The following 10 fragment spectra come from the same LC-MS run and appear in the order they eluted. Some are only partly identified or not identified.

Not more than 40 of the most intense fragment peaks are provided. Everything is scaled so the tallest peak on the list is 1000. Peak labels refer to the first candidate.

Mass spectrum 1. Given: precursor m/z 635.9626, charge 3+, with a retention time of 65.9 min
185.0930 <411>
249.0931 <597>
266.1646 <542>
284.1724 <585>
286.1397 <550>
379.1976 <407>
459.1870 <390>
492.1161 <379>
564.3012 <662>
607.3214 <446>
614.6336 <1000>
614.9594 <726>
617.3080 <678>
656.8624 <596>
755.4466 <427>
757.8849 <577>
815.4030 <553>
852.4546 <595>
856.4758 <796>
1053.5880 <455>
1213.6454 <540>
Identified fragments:
249.0931: a2
284.1724: y2
607.3214: y10²⁺
614.6336: parent-CH4SO³⁺
656.8624: y11²⁺
755.4466: y6
757.8849: y13²⁺
815.4030: y14²⁺
856.4758: y7
1213.6454: y10
Leading candidate: M[+15.9949]EDSDVEDLTKETLHK
Est. probability: 90%
Intensity explained: 51%
Bonds covered: 7 of 15
Protein match: Legumain (Lgmn, O89017)
Protein positions: 240-255
Stretches of unproven order: M1-E2, S4-D5, E7-L9, K11-L14, H15-K16

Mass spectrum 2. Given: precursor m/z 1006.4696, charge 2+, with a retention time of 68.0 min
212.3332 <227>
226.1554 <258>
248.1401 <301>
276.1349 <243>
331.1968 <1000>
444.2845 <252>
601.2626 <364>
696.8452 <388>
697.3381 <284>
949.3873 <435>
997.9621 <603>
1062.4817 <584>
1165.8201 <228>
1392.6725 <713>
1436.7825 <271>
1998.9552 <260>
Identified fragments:
226.1554: internal PK
248.1401: a2
276.1349: b2
331.1968: y3
444.2845: y4
601.2626: b5-H2O
696.8452: y12²⁺
1392.6725: y12
Leading candidate: QFLDDPKYSNDEDLPSK picked at isotope +1
Est. probability: 90%
Intensity explained: 55%
Bonds covered: 4 of 16
Stretches of unproven order: Q1-F2, L3-D5, P6-D13, P15-K17

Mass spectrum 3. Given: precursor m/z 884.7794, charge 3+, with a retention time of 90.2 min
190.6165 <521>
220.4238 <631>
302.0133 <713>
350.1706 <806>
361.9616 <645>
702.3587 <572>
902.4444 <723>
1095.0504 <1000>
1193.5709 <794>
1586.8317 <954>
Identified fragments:
350.1706: b3
902.4444: y8
1095.0504: y20²⁺
1586.8317: y14
Leading candidate: SVYIGEETSVTLNDLKPATDYHAK picked at isotope +1
Est. probability: 60%

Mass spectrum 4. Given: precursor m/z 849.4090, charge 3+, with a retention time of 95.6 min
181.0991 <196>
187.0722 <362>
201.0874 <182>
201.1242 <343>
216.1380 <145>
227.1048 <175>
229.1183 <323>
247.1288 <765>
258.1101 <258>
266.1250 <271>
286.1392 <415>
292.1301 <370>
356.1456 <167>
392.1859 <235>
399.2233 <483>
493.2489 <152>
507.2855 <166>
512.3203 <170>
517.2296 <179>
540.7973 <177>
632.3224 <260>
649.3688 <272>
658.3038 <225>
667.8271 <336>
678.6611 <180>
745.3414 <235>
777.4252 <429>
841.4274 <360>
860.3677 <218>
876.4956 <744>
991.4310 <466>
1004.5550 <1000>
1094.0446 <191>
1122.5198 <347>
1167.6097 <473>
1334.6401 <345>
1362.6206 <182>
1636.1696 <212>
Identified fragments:
187.0722: b2
229.1183: y2-H2O
247.1288: y2
258.1101: internal QE
266.1250: internal HQ
286.1392: b3
292.1301: internal QY
399.2233: b4
493.2489: internal HQVQ
649.3688: b6
777.4252: b7
876.4956: b8
1004.5550: b9
1167.6097: b10
Leading candidate: GEVLIHQVQYQEMDSKADDLDL
Est. probability: 90%
Intensity explained: 53%
Bonds covered: 9 of 21
Protein match: Scavenger receptor cysteine-rich type 1 protein M130 (Cd163, Q2VLH6)
Protein positions: 1082-1103
Stretches of unproven order: G1-E2, I5-H6, Q11-L20, D21-L22

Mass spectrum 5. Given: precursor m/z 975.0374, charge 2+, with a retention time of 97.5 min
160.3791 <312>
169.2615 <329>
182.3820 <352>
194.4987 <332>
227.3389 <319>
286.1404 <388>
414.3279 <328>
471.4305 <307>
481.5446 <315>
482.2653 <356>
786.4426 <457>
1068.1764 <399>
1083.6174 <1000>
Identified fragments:
286.1404: b3
482.2653: b5
786.4426: y7
1083.6174: y10
Leading candidate: LGDVPVVADPTVPNVTVTR
Est. probability: 60%

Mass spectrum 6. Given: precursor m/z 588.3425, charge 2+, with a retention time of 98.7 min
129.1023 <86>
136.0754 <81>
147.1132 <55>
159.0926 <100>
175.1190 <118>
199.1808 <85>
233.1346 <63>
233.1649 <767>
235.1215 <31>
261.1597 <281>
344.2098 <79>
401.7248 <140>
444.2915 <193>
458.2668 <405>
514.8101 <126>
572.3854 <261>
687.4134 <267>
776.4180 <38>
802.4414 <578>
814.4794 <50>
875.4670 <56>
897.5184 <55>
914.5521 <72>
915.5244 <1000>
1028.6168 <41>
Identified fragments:
175.1190: y1
233.1649: a2
261.1597: b2
344.2098: y6²⁺
401.7248: y7²⁺
444.2915: y4
458.2668: y8²⁺
514.8101: y9²⁺
572.3854: y5
687.4134: y6
802.4414: y7
897.5184: y8-H2O
915.5244: y8
1028.6168: y9
Leading candidate: FIIDDKGVLR
Est. probability: 99%
Intensity explained: 86%
Bonds covered: 7 of 9
Protein match: Peroxiredoxin-4 (Prdx4, O08807)
Protein positions: 206-215
Stretches of unproven order: G7-L9

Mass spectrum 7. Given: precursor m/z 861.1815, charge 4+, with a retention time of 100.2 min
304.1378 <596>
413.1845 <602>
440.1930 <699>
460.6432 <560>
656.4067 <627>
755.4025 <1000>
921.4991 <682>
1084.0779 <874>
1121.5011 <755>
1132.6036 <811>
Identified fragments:
440.1930: b8²⁺
656.4067: y6
755.4025: y21³⁺
921.4991: y17²⁺
1084.0779: y20²⁺
1121.5011: b10
1132.6036: y21²⁺
Leading candidate: GYPHATHDLEGPPLDAYSIQGQHTISPLDLAK
Est. probability: 60%

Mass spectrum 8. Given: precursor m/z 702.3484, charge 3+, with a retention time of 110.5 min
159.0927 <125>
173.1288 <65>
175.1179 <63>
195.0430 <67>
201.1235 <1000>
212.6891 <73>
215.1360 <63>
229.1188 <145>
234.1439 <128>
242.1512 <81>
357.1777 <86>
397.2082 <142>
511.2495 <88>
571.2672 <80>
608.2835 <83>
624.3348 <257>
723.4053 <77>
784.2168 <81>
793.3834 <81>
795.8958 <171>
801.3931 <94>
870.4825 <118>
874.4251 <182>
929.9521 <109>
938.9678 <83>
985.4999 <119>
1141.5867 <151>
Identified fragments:
201.1235: a2
229.1188: b2
234.1439: y2
242.1512: internal IQ
357.1777: b3
397.2082: y3
511.2495: y4
624.3348: y5
723.4053: y6
870.4825: y7
874.4251: y15²⁺
929.9521: y16-NH3²⁺
985.4999: y8
1141.5867: y10
Leading candidate: DIQFDSEKGVDFVLNYSK picked at isotope +1
Est. probability: 99%
Intensity explained: 70%
Bonds covered: 10 of 17
Protein match: Polyunsaturated fatty acid 5-lipoxygenase (Alox5, P48999)
Protein positions: 167-184
Stretches of unproven order: D1-I2, F4-K8, G9-V10, S17-K18

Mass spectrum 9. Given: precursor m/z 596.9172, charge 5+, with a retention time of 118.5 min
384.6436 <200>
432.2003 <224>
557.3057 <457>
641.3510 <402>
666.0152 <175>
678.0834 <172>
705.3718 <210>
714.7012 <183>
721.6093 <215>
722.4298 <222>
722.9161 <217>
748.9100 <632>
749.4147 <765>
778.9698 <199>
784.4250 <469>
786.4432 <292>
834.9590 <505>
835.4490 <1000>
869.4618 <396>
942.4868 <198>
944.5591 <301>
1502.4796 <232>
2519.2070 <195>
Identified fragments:
432.2003: internal HFF
641.3510: b6
748.9100: y12²⁺
749.4147: y12²⁺ isotope
784.4250: y13²⁺
834.9590: y14²⁺
869.4618: b8
944.5591: y7
Leading candidate: IPSTLEVEVEDVTASSQHIHFFKPLR picked at isotope +1
Est. probability: 60%

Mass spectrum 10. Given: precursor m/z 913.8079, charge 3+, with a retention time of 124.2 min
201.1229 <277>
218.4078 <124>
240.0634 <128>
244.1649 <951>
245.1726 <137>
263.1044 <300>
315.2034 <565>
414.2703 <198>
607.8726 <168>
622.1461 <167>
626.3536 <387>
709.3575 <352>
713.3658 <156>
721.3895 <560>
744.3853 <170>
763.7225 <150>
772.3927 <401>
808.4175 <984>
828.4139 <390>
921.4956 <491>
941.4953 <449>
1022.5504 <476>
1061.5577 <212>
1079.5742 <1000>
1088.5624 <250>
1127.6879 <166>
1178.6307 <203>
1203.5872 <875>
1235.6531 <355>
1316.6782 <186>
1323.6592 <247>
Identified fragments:
201.1229: internal IS
244.1649: y2
263.1044: internal FD
315.2034: y3
414.2703: y4
626.3536: b7
721.3895: y7
808.4175: y8
828.4139: b9
921.4956: y9
941.4953: b10
1022.5504: y10
1061.5577: y11-H2O
1079.5742: y11
1088.5624: b11
1178.6307: y12
1203.5872: b12
1235.6531: y13
1316.6782: b13
Leading candidate: APISSGLSDLFDLTSGVGTLSGSYVAPK
Est. probability: 98%
Intensity explained: 79%
Bonds covered: 16 of 27
Protein match: AP-1 complex subunit beta-1 (Ap1b1, O35643)
Protein positions: 690-717
Stretches of unproven order: A1-L7, S8-D9, T14-S15, G22-Y24, P27-K28

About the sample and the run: Origin (species): Mus musculus. The sample was digested using trypsin. MS2 spectra: HCD, acquired on Orbitrap Exploris 480.